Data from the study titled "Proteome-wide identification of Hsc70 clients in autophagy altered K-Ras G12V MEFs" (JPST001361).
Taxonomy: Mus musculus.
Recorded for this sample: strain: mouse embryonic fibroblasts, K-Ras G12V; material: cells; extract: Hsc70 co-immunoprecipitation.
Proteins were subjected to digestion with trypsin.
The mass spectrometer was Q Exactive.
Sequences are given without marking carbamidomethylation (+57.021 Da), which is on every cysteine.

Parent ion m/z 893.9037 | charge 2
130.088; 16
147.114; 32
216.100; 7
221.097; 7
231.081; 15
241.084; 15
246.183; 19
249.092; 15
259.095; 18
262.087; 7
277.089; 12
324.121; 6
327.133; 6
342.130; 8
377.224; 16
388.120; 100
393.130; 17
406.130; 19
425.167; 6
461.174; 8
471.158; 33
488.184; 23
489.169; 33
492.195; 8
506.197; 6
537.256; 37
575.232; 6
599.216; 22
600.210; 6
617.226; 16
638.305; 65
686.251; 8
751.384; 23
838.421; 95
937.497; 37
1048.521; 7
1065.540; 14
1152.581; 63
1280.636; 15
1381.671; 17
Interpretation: EEM[+15.9949]TQSQVSITCMVK (confidence 99%)
Error: -1.0 ppm | Matched intensity: 86% | Measured neutral mass: 1785.793 Da | Order taken from the database: none
Marked peaks: 130.088 (y1-NH3) | 147.114 (y1) | 216.100 (internal QS) | 221.097 (internal M[+15.9949]T-CO) | 231.081 (internal M[+15.9949]T-H2O) | 241.084 (b2-H2O) | 246.183 (y2) | 249.092 (internal M[+15.9949]T) | 259.095 (b2) | 262.087 (internal TC) | 277.089 (internal EM[+15.9949]) | 342.130 (b3-CH4SO) | 377.224 (y3) | 388.120 (b3-H2O) | 393.130 (internal TCM) | 406.130 (b3) | 489.169 (b4-H2O) | 492.195 (internal TCMV) | 506.197 (internal EM[+15.9949]TQ) | 537.256 (y4) | 617.226 (b5-H2O) | 638.305 (y5) | 751.384 (y6) | 838.421 (y7) | 937.497 (y8) | 1048.521 (y9-NH3) | 1065.540 (y9) | 1152.581 (y10) | 1280.636 (y11) | 1381.671 (y12)